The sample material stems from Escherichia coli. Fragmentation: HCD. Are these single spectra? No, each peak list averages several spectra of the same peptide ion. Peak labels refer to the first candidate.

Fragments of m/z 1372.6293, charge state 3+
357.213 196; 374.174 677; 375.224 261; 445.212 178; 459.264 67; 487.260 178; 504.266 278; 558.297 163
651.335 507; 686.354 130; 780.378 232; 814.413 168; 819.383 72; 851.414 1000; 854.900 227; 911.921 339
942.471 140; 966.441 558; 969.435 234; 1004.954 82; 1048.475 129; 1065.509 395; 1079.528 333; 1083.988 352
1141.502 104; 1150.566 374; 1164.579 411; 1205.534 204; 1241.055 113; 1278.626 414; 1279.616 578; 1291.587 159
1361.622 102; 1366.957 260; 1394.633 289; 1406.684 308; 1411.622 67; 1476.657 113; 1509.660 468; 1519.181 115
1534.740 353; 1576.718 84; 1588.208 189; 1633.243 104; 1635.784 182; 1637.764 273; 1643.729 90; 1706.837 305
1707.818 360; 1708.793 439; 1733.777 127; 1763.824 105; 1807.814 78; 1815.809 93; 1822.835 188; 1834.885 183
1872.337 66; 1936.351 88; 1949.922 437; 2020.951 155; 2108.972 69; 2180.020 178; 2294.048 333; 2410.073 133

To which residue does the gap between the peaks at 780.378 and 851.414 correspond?
The separation is 71.036, consistent with alanine (A) at residue mass 71.037.

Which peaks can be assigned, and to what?
y3 +EVK: 375.22
y4 +E: 504.27
y5 +F: 651.34
y6 +E: 780.38
y7 +A: 851.41
y8 +D: 966.44
y9 +V: 1065.51
y10 +V: 1164.58
y11 +D: 1279.62
y12 +D: 1394.63
y13 +D: 1509.66
y14 +K: 1637.76
y14²⁺: 819.38
y15 +A: 1708.79
y15²⁺: 854.90
y16 +N: 1822.84
y16²⁺: 911.92
y17²⁺ +N[Deamidated]: 969.44
y18²⁺ +A: 1004.95
y19²⁺ +S: 1048.48
y20²⁺ +A: 1083.99
y21²⁺ +D: 1141.50
y23 +GA: 2410.07
y23²⁺: 1205.53
y24²⁺ +A: 1241.06
y29²⁺: 1519.18
b3 +LME: 374.17
b4 +I: 487.26
b5 +A: 558.30
b6 +Q: 686.35
b7 +Q: 814.41
b8 +Q: 942.47
b9 +H: 1079.53
b10 +A: 1150.57
b11 +Q: 1278.63
b12 +Q: 1406.68
b13 +Q: 1534.74
b14 +T: 1635.78
b15 +A: 1706.84
b17 +GA: 1834.89
b18 +D: 1949.92
b19 +A: 2020.95
b22 +SAN[Deamidated]: 2294.05
b26²⁺: 1361.62
b28²⁺ +DD: 1476.66
b31²⁺ +VVD: 1633.24
y3-H2O: 357.21
a4: 459.26
parent-NH3³⁺: 1366.96
int. MEIA: 445.21
b15 iso1: 1707.82

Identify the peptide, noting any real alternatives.
LMEIAQQQHAQQQTAGADASAN[Deamidated]NAKDDDVVDAEFEEVK (high, 95%); else LMEIAQQQHAQQQTAGADASANN[Deamidated]AKDDDVVDAEFEEVK (very low, 5%)

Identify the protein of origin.
Chaperone protein DnaK (dnaK, P0A6Y8), residues 598 to 635.

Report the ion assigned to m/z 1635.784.
The m/z 1635.784 peak is b14, meaning the first 14 residues (LMEIAQQQHAQQQT), charge 1+.

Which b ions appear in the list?
b3, b4, b5, b6, b7, b8, b9, b10, b11, b12, b13, b14, b15, b17, b18, b19, b22, b26, b28 and b31.